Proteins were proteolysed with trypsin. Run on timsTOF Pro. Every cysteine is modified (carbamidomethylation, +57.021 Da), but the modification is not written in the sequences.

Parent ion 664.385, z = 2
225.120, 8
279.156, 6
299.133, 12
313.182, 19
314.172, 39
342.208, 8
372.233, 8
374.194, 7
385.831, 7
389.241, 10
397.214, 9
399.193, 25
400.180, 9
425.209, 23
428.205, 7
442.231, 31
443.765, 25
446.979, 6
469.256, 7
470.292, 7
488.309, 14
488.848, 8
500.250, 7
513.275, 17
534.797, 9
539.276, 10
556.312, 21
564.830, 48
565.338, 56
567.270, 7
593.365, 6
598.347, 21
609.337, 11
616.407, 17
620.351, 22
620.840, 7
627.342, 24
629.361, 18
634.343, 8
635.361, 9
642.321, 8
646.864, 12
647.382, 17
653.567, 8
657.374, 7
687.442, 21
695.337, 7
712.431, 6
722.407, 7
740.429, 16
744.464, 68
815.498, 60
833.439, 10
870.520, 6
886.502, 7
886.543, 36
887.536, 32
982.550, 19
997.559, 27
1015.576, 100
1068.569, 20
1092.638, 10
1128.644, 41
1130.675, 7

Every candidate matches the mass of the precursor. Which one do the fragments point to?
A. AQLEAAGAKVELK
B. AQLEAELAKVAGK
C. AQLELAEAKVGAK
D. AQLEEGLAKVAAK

A (AQLEAAGAKVELK). b and y ions with a match: 16 for A, 10 for B, 7 for C and 7 for D.

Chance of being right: 99%
What each peak is: 389.241 (y3+), 488.309 (y4+), 616.407 (y5+), 687.442 (y6+), 744.464 (y7+), 815.498 (y8+), 886.543 (y9+), 443.765 (y9++), 1015.576 (y10+), 1128.644 (y11+), 564.830 (y11++), 313.182 (b3+), 442.231 (b4+), 513.275 (b5+), 1068.569 (b11+), 534.797 (b11++), 470.292 (y4-H2O+), 997.559 (y10-H2O+), 556.312 (y11-NH3++), 620.351 (y12-NH3++), 425.209 (b4-NH3+), 567.270 (b6-NH3+), 695.337 (b8-NH3+), 314.172 (int LEA)